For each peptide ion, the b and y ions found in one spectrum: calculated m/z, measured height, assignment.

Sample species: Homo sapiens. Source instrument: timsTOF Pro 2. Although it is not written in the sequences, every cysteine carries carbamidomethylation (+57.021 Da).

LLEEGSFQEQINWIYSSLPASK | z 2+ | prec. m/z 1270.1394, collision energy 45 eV
402.235	818	y4
515.319	833	y5
629.314	136	b6
776.383	590	b7
852.446	939	y8
904.441	151	b8
965.530	863	y9
1033.484	999	b9
1161.542	530	b10
1265.652	711	y11
1687.833	605	b14

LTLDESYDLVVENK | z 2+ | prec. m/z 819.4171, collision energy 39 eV
390.198	57	y3
443.250	528	b4
489.267	427	y4
588.335	390	y5
701.419	258	y6
816.446	591	y7
822.388	295	b7
937.415	251	b8
979.509	163	y8
1066.542	999	y9
1149.567	126	b10
1195.584	270	y10
1310.611	214	y11

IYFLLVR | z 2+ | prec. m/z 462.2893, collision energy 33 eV
277.155	746	b2
387.271	517	y3
424.223	299	b3
500.355	609	y4
647.424	941	y5
810.487	999	y6

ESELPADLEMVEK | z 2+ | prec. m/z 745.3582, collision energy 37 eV
346.124	512	b3
375.224	500	y3
459.209	487	b4
506.264	640	y4
635.307	83	y5
748.391	493	y6
855.409	243	b8
863.418	391	y7
934.455	346	y8
1031.508	999	y9
1144.592	135	y10
1273.634	275	y11

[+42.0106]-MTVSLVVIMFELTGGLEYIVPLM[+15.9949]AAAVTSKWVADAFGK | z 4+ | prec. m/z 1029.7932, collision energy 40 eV
351.203	757	y3
422.240	931	y4
511.277	999	y9^2
1108.579	621	y10
1163.620	369	b10
1305.685	863	y25^2
1477.273	582	y28^2
1620.838	902	b15
1672.869	242	y31^2

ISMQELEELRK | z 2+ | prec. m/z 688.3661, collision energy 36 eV
201.123	478	b2
303.214	369	y2
332.164	999	b3
416.298	630	y3
460.222	304	b4
545.341	680	y4
589.265	434	b5
674.383	767	y5
787.467	275	y6
831.392	492	b7
916.510	311	y7
1044.568	586	y8
1175.609	80	y9
1262.641	297	y10

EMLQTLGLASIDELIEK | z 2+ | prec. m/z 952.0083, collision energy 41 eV
261.090	706	b2
374.174	999	b3
389.239	571	y3
502.233	365	b4
502.324	523	y4
603.281	420	b5
631.366	738	y5
716.365	721	b6
746.393	785	y6
773.386	642	b7
859.477	333	y7
886.470	262	b8
946.509	309	y8
957.507	285	b9
1017.546	491	y9
1044.539	309	b10
1130.630	341	y10
1187.652	642	y11
1300.736	904	y12
1401.784	71	y13
1514.777	468	b14

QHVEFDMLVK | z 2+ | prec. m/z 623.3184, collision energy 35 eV
246.181	589	y2
266.125	945	b2
359.265	89	y3
490.306	544	y4
605.333	401	y5
752.401	410	y6
756.331	651	b6
881.444	999	y7
887.372	490	b7
980.512	303	y8
1000.456	303	b8
1099.524	464	b9